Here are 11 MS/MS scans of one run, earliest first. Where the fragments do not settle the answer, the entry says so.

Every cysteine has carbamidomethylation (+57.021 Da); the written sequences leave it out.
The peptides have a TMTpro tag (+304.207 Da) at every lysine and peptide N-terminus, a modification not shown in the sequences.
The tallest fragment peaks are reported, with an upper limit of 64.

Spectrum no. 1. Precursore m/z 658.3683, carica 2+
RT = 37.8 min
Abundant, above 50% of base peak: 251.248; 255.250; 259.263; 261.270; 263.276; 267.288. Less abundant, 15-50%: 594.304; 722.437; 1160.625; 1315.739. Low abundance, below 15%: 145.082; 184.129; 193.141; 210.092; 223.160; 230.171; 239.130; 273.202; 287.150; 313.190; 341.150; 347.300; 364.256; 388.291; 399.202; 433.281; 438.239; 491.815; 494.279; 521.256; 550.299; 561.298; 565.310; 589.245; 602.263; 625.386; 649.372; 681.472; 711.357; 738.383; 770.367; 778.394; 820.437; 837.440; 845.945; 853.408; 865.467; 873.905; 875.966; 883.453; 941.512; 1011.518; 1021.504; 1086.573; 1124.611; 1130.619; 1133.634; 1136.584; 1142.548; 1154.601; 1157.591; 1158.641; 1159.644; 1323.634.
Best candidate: SSDPSSK
How sure: 90%
Precursor mass error: -4.2 ppm
Cleavages seen: 3 of 6
Identified fragments: a(1) at 364.256, b(3) at 594.304, y(3) at 625.386, precursor-H2O^2 at 649.372, y(4) at 722.437, b(5) at 778.394, y(5)-NH3 at 820.437, precursor at 1315.739

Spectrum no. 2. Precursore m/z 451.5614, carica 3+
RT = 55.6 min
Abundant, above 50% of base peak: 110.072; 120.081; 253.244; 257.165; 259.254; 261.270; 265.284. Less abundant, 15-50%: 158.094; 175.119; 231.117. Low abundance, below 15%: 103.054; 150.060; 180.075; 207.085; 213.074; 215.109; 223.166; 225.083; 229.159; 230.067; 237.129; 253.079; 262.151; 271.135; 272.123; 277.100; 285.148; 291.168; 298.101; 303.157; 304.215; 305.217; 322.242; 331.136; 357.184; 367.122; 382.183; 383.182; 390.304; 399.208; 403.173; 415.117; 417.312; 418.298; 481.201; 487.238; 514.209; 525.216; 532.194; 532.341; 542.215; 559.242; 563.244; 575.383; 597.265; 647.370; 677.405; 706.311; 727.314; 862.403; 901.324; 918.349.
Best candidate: INDFCHSR
How sure: 99%
Precursor mass error: -0.3 ppm
Cleavages seen: 7 of 7
Identified fragments: imm. H at 110.072, imm. F at 120.081, y(1)-NH3 at 158.094, y(1) at 175.119, y(2) at 262.151, whole tag at 305.217, y(3)-NH3 at 382.183, a(1) at 390.304, y(3) at 399.208, b(1) at 418.298, int. FCHS at 532.194, b(2) at 532.341, y(4)-NH3 at 542.215, y(4) at 559.242, b(3) at 647.370, y(5) at 706.311, y(7)-NH3 at 918.349

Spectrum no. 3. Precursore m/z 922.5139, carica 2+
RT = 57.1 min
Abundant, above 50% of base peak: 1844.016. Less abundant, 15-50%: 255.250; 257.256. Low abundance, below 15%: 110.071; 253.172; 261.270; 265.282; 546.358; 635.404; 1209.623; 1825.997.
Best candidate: QLPAHDQDPSK
How sure: 60%
Identified fragments: imm. H at 110.071, b(2) at 546.358, y(3) at 635.404, b(8) at 1209.623, precursor at 1844.016

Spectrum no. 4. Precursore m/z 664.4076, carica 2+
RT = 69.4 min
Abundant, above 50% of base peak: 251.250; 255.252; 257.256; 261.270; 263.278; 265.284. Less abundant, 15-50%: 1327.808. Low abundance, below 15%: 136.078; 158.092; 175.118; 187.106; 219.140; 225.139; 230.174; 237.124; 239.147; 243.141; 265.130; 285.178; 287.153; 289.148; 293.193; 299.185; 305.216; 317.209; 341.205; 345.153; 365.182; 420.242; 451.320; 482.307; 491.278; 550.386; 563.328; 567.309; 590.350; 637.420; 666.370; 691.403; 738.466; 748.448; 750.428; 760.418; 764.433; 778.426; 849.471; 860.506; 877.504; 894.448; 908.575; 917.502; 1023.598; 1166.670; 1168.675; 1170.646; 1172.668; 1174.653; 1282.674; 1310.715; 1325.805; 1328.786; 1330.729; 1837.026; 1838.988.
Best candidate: DAVTSVK
How sure: 90%
Precursor mass error: +0.2 ppm
Cleavages seen: 6 of 6
Identified fragments: whole tag at 305.216, b(1) at 420.242, y(1) at 451.320, b(2) at 491.278, y(2) at 550.386, b(3) at 590.350, y(3) at 637.420, y(4) at 738.466, a(5) at 750.428, b(5)-H2O at 760.418, b(5) at 778.426, b(6) at 877.504, y(6) at 908.575, precursor at 1327.808

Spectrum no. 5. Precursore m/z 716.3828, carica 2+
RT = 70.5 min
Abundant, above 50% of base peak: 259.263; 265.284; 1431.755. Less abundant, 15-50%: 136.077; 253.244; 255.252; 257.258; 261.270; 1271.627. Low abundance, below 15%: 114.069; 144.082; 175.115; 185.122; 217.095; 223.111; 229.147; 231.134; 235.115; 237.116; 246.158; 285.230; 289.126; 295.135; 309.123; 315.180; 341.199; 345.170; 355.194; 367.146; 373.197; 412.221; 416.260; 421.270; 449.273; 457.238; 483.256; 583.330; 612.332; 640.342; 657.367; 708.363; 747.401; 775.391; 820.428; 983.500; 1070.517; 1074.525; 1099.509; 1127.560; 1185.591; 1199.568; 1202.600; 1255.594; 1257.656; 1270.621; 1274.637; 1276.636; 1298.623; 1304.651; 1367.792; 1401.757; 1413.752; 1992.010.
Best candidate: GSYYPGSGIAR
How sure: 90%
Precursor mass error: +2.2 ppm
Cleavages seen: 7 of 10
Identified fragments: imm. Y at 136.077, y(2) at 246.158, y(4) at 416.260, a(2) at 421.270, b(2) at 449.273, b(3) at 612.332, y(7)-NH3 at 640.342, y(7) at 657.367, a(4) at 747.401, b(4) at 775.391, y(8) at 820.428, y(9) at 983.500, y(10) at 1070.517, b(10) at 1257.656, precursor at 1431.755

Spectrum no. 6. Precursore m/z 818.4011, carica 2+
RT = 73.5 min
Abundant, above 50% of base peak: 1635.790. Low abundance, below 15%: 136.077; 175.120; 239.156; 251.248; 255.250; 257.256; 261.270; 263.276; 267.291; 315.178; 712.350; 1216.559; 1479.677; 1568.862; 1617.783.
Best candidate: DYESQSNSVFR
How sure: 90%
Precursor mass error: +0.9 ppm
Cleavages seen: 3 of 10
Identified fragments: imm. Y at 136.077, y(1) at 175.120, b(3) at 712.350, y(10) at 1216.559, precursor at 1635.790

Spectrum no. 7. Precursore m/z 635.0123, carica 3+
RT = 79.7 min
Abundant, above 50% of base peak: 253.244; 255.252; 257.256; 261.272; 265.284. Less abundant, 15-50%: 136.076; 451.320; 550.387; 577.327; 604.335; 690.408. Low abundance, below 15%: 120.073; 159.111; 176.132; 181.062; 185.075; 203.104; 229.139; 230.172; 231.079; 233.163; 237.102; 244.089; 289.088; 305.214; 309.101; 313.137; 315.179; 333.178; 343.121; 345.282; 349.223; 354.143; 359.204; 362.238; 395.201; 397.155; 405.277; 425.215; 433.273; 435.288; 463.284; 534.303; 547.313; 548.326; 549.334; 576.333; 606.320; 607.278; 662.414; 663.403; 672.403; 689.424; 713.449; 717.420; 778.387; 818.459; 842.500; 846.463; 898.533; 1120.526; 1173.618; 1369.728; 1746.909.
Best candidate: GTNIQENEYVK
How sure: 90%
Precursor mass error: -10.1 ppm
Cleavages seen: 9 of 10
Identified fragments: imm. Y at 136.076, whole tag at 305.214, b(1) at 362.238, a(2) at 435.288, y(1) at 451.320, b(2) at 463.284, a(3) at 549.334, y(2) at 550.387, b(3) at 577.327, a(4) at 662.414, b(4)-H2O at 672.403, b(4) at 690.408, y(3) at 713.449, b(5) at 818.459, y(4) at 842.500

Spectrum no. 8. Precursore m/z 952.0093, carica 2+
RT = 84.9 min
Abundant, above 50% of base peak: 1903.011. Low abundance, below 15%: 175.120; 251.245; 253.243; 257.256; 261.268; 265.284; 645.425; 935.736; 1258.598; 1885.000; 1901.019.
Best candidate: VLQPSPVSPSDTDTR
How sure: 60%
Identified fragments: y(1) at 175.120, b(3) at 645.425, y(12) at 1258.598, precursor at 1903.011

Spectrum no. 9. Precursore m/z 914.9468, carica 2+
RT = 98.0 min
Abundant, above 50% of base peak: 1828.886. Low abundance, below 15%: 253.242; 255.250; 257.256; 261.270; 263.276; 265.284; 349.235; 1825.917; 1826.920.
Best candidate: CSEVAQLTEGMSGR
How sure: 60%
Identified fragments: precursor at 1828.886

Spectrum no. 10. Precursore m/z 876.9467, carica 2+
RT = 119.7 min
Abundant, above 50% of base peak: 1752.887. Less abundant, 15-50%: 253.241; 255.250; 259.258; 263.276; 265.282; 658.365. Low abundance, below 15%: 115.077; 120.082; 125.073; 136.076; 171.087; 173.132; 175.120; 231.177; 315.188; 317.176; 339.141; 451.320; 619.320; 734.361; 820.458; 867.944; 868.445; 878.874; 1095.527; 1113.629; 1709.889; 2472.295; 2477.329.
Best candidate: ANEDFVDPWTVR
How sure: 90%
Precursor mass error: -0.9 ppm
Cleavages seen: 3 of 11
Identified fragments: imm. F at 120.082, y(1) at 175.120, y(5) at 658.365, b(4) at 734.361, precursor-H2O^2 at 867.944, precursor-NH3^2 at 868.445, b(7) at 1095.527, precursor at 1752.887

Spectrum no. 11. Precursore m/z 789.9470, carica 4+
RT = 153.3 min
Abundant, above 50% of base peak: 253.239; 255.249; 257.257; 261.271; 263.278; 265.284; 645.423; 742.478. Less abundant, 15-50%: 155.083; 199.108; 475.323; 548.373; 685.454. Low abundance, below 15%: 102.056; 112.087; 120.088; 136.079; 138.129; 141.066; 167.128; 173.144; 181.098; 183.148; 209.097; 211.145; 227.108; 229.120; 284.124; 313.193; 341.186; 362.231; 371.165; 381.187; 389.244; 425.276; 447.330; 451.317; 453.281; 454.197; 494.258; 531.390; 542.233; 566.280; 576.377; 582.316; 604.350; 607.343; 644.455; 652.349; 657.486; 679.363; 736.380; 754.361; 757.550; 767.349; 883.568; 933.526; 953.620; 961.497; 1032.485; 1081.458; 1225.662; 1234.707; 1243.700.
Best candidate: GIPLPTGDTSPEPELLPGEPLPPPK
How sure: 90%
Precursor mass error: -0.8 ppm
Cleavages seen: 9 of 24
Identified fragments: imm. E at 102.056, int. PGE at 284.124, b(1) at 362.231, a(2) at 447.330, y(1) at 451.317, b(2) at 475.323, int. PGEPL at 494.258, y(2) at 548.373, int. PEPEL at 566.280, int. PELLPG at 607.343, y(3) at 645.423, int. PEPELL at 679.363, b(4) at 685.454, y(4) at 742.478, b(6) at 883.568, b(10)-H2O at 1225.662, b(10) at 1243.700

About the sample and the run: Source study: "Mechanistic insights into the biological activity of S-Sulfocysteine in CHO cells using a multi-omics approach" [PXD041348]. The origin of the sample is Cricetulus griseus. Sample details: run type: fraction series; strain: CHO-K1 GS; material: cells; extract: tryptic peptides, high pH reversed-phase fraction; fraction: fraction 2. Proteolysis: trypsin. Measured on timsTOF Pro.